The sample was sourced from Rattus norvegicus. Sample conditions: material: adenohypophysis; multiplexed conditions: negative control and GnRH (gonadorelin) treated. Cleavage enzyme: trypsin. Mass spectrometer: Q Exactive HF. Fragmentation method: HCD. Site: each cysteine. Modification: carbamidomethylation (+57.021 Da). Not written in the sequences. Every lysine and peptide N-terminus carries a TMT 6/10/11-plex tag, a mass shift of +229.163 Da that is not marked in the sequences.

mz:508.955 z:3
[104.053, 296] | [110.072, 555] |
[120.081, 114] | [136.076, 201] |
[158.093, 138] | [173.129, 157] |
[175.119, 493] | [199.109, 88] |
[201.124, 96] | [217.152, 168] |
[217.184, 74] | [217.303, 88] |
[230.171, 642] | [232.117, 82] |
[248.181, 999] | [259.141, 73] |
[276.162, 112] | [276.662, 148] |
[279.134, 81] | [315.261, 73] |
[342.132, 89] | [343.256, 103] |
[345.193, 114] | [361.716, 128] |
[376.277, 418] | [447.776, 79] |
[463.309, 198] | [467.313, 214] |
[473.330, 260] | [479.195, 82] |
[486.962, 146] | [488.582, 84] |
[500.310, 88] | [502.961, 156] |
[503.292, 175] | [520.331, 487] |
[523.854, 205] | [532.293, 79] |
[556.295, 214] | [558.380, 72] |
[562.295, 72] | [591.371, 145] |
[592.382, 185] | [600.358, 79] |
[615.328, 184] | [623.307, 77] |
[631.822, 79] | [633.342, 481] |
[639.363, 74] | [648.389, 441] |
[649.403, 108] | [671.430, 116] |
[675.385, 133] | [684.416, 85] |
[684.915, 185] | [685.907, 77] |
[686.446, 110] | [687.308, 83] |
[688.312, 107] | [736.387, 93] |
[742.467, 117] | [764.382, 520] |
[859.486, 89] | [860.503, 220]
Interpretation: NTSTMIGAGSK, 99%
Calculated monoisotopic mass: 1523.8383 Da | Intensity explained: 33% | Cleavages seen: 8 of 10 | Observed mass: 1523.843 Da | Order taken from the database: N1-S3
Ion assignments: {"immonium M": 104.053, "whole tag": 230.171, "y1": 376.277, "y2": 463.309, "y3": 520.331, "b3": 532.293, "y4": 591.371, "b4-H2O": 615.328, "b4": 633.342, "y5": 648.389, "a5": 736.387, "b5": 764.382}